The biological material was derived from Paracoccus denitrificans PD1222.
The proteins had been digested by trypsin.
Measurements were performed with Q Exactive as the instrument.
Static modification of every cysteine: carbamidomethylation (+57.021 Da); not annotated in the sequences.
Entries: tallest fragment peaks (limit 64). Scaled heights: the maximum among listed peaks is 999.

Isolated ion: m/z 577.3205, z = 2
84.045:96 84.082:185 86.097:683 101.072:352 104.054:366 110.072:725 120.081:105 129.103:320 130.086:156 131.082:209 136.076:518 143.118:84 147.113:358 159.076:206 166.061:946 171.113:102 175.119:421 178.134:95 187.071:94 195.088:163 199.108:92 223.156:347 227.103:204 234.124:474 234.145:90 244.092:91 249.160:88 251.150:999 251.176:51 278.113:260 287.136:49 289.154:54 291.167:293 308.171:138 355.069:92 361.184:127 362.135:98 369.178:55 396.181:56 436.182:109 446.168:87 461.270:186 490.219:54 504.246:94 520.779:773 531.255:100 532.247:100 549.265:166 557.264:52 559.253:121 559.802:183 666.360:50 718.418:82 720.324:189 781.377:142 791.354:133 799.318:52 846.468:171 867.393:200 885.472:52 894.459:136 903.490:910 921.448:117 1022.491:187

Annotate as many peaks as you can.
84.082 (Imm-K-17); 86.097 (Imm-L/I); 110.072 (Imm-H); 129.103 (y1-18); 130.086 (y1-17); 143.118 (int(LG-28)); 147.113 (y1); 171.113 (int(LG)); 195.088 (int(HG)); 223.156 (a2); 234.145 (y2); 251.150 (b2); 291.167 (y3); 308.171 (b3); 461.270 (y5); 520.779 (y12^2+); 846.468 (y10); 885.472 (y11-18); 903.490 (y11)

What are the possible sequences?
IHGGAGSLGIGSK - 0.99